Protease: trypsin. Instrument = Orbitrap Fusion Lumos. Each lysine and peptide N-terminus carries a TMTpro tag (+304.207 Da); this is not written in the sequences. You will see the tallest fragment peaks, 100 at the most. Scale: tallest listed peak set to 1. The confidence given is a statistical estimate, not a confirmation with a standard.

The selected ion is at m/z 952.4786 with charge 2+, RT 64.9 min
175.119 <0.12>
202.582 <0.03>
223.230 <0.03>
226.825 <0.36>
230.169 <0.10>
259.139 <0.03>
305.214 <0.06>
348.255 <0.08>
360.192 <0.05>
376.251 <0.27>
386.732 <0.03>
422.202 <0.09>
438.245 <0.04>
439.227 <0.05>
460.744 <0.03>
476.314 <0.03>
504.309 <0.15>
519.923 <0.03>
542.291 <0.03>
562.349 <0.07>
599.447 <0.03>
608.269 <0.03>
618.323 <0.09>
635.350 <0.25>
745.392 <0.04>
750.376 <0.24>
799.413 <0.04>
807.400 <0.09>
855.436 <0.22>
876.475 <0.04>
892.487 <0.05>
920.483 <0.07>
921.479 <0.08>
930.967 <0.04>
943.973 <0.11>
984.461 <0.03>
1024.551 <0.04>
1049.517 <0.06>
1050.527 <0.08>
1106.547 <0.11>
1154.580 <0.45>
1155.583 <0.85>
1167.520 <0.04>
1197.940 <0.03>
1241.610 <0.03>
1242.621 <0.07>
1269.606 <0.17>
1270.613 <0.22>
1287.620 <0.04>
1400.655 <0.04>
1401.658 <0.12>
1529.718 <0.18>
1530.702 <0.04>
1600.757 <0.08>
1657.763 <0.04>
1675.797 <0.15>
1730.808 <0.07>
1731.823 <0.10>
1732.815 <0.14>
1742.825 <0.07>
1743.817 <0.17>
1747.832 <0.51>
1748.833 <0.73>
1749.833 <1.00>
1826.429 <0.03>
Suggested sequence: AQMDGLEGYPVYTR
Confidence in the match: high
Modified residues: only the fixed ones
Molecular formula: C78[13C]7H131N19[15N]2O26S
Theoretical neutral mass: 1902.9470 Da
Mass error: -2.3 ppm
Share of listed intensity explained: 37%
Fragment matches: {"175.119": "y1", "259.139": "y2-17", "305.214": "whole tag", "348.255": "a1", "360.192": "int. YPV", "376.251": "b1", "422.202": "y3-17", "439.227": "y3", "476.314": "a2", "504.309": "b2", "618.323": "b3-17", "635.350": "b3", "750.376": "b4", "807.400": "b5", "855.436": "y7", "892.487": "a6", "920.483": "b6", "921.479": "b6 13C", "943.973": "parent-17^2", "1049.517": "b7", "1106.547": "b8", "1154.580": "y10", "1241.610": "a9", "1269.606": "b9", "1270.613": "b9 13C", "1400.655": "y12"}